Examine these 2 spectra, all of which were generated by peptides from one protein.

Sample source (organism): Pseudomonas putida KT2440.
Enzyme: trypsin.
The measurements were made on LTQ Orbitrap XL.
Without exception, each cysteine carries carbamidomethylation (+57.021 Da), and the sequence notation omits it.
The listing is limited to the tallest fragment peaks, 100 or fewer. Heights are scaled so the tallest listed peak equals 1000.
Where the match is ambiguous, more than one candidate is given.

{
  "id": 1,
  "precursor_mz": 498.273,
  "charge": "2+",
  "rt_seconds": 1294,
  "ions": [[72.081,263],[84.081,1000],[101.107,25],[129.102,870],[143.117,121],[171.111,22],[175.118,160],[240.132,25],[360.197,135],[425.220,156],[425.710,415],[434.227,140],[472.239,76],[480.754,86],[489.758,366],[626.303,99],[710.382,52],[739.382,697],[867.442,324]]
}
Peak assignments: 175.118 is y1, 360.197 is y3, 626.303 is y5, 739.382 is y6, 867.442 is y7, 434.227 is y7^2+, 425.220 is y7-18^2+, 425.710 is y7-17^2+, 240.132 is b2-17, 101.107 is a1, 489.758 is prec-17^2+, 84.081 is K-17 immonium
Proposed peptide: KQLEHGQR (prob. 99%)

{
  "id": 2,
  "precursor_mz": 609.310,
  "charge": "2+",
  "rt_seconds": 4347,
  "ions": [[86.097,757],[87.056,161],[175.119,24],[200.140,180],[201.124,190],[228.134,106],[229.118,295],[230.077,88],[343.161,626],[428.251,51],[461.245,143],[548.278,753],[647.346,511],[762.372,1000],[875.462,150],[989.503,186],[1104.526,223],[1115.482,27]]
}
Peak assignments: 175.119 is y1, 461.245 is y4, 548.278 is y5, 647.346 is y6, 762.372 is y7, 875.462 is y8, 989.503 is y9, 1104.526 is y10, 229.118 is b2, 343.161 is b3, 201.124 is a2, 200.140 is int. NL-28, 228.134 is int. NL, 230.077 is int. DN, 86.097 is L/I immonium, 87.056 is N immonium
Proposed peptide: IDNLDVSSQAR (prob. 99%)

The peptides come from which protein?
ATP synthase subunit alpha (atpA, Q88BX2).

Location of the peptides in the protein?
IDNLDVSSQAR (17-27), KQLEHGQR (420-427).

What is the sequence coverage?
19 out of 514 residues (4%).